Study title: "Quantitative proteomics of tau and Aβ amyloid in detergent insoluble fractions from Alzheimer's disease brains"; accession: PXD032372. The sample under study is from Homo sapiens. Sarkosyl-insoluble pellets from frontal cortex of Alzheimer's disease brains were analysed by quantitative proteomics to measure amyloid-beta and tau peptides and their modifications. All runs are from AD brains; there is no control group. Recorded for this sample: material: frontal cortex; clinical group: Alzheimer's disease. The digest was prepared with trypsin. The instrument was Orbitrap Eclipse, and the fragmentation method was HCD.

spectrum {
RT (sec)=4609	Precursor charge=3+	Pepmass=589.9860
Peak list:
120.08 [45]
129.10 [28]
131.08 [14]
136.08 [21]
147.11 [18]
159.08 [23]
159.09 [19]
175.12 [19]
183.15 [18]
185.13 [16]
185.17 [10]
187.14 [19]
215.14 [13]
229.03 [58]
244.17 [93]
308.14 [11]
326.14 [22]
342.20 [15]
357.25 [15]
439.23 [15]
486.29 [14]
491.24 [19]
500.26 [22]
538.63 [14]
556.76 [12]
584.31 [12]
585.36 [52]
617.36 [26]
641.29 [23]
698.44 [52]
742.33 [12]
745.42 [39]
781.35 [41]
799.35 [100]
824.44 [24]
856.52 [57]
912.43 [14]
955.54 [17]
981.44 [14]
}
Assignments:
* 147.11 = y1
* 244.17 = y2
* 357.25 = y3
* 486.29 = y4
* 585.36 = y5
* 698.44 = y6
* 856.52 = y8
* 326.14 = b3
* 439.23 = b4
* 641.29 = b6
* 742.33 = b7
* 799.35 = b8
* 912.43 = b9
* 129.10 = y1-18
* 308.14 = b3-18
* 781.35 = b8-18
* 491.24 = b10-18^2
* 584.31 = precursor-17^3
* 131.08 = internal TG-28
* 159.08 = internal TG
* 185.13 = internal AL
* 342.20 = internal LVE
Putative peptide: TSHLSDTGISALVEIPK [near certain]
Modifications: none
Molecular formula: C77H130N20O27
Theoretical neutral mass: 1766.9414 Da
Mass error: -3.0 ppm
Share of listed intensity explained: 63%
Protein's organism: Homo sapiens